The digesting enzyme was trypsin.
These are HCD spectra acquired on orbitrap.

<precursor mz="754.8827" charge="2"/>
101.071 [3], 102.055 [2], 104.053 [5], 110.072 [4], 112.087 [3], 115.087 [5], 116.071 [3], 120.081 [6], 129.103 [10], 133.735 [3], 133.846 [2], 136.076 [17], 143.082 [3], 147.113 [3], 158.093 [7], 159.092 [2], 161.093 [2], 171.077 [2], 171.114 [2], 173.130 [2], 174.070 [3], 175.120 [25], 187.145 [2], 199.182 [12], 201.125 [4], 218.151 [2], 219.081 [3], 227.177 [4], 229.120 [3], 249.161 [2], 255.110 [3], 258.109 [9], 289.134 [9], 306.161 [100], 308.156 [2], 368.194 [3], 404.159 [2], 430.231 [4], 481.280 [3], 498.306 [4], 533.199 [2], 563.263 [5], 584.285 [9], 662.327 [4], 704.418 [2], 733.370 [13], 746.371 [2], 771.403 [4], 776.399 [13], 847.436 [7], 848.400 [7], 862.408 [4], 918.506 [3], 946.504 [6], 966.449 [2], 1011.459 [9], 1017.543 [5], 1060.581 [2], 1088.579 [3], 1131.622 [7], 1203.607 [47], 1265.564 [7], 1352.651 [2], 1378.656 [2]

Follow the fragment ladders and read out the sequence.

The precursor, m/z 754.8827 with charge state 2+, has neutral mass 1507.751 Da.

The y series goes from the C-terminus, and its starting value is water plus a proton (19.018):
y1 175.120: +156.102 = R
y2 306.161: +131.041 = M
y? 563.263: +257.102 = maybe A + W, or E + Q; order not shown
y? 662.327: +99.064 = V
y? 733.370: +71.043 = A
y? 848.400: +115.030 = D
y? 1011.459: +163.059 = Y
Final y -> MH+: 497.30 = residues not identified by this step

b ladder, starting at 1.007 for a proton, read from the N-terminus:
b2 227.177: +226.170 = a mass that would fit L/I + L/I
b4 498.306: +271.129 = maybe D + R; order not shown
b6 776.399: +278.093 = maybe D + Y, or F + M, or M + M(+15.99); order not shown
b7 847.436: +71.037 = A
b8 946.504: +99.068 = V
b9 1017.543: +71.039 = A
b10 1088.579: +71.036 = A
b11 1203.607: +115.028 = D
Remaining mass between the last b ion and MH+ - H2O: 287.14 = maybe M + R, or T + W; order not shown

These singly charged ions give only part of the sequence: [226.170][271.129]YDAVAADMR.

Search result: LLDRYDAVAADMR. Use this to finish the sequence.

LL weighs 226.168, for the gap of 226.170.
DR weighs 271.128, for the gap of 271.129.
The peptide's calculated mass is 1507.745 Da.

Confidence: 0.99
Fragment assignments:
- 175.120: y1
- 306.161: y2
- 563.263: y5
- 662.327: y6
- 733.370: y7
- 848.400: y8
- 1011.459: y9
- 584.285: y10++
- 227.177: b2
- 498.306: b4
- 776.399: b6
- 847.436: b7
- 946.504: b8
- 1017.543: b9
- 1088.579: b10
- 1203.607: b11
- 158.093: y1-NH3
- 289.134: y2-NH3
- 404.159: y3-NH3
- 1265.564: y11-NH3
- 1378.656: y12-NH3
- 481.280: b4-NH3
- 199.182: a2
- 918.506: a8
- 1060.581: a10
- 746.371: precursor-NH3++
- 115.087: int AA-CO
- 143.082: int AA
- 171.114: int AV
- 201.125: int LD-CO
- 229.120: int LD
- 258.109: int AAD
- 104.053: imm(M)
- 112.087: imm(R-NH3)
- 136.076: imm(Y)